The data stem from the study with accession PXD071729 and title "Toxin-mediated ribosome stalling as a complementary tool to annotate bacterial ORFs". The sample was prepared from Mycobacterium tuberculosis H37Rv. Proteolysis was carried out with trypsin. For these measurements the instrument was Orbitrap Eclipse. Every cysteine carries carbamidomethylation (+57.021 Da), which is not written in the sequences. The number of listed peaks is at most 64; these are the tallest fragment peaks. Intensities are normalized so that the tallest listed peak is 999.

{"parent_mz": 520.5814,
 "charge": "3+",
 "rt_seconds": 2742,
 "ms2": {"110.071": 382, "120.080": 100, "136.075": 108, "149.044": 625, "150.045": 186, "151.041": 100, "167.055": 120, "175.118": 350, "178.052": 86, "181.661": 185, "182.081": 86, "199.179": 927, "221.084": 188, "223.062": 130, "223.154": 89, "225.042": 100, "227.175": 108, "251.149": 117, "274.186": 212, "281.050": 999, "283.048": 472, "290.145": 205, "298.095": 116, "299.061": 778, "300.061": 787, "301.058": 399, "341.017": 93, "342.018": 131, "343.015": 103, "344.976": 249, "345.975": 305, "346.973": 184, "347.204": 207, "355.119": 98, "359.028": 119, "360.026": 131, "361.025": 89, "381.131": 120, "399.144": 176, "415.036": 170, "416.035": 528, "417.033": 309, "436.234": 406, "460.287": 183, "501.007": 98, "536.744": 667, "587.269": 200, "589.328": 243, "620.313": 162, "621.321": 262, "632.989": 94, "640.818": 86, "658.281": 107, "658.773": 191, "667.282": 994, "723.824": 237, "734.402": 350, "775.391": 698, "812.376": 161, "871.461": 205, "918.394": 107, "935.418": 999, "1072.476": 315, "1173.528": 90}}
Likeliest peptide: LICTHCGEEITAR (confidence 99%)
PTMs: only the fixed ones | Formula: C63H106N20O22S2 | Theoretical neutral mass: 1558.7232 Da | Bonds covered: 10 of 12 | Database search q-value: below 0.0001 | Protein match: Uncharacterized HTH-type transcriptional regulator Rv3095 (Rv3095, P9WMG3) | Position in protein: 129-141 | Organism: Mycobacterium tuberculosis
Peak assignments: 935.418 y8 | 667.282 y11²⁺ | 199.179 a2 | 775.391 y7 | 536.744 y9²⁺ | 110.071 H immonium | 175.118 y1 | 1072.476 y9 | 589.328 y5 | 723.824 y12²⁺ | 347.204 y3 | 587.269 y10²⁺ | 658.773 y11-NH3²⁺ | 460.287 y4 | 399.144 int(CTH) | 381.131 int(CTH-H2O) | 227.175 b2 | 658.281 y11-H2O²⁺ | 918.394 y8-NH3 | 355.119 int(HCG) | 1173.528 y10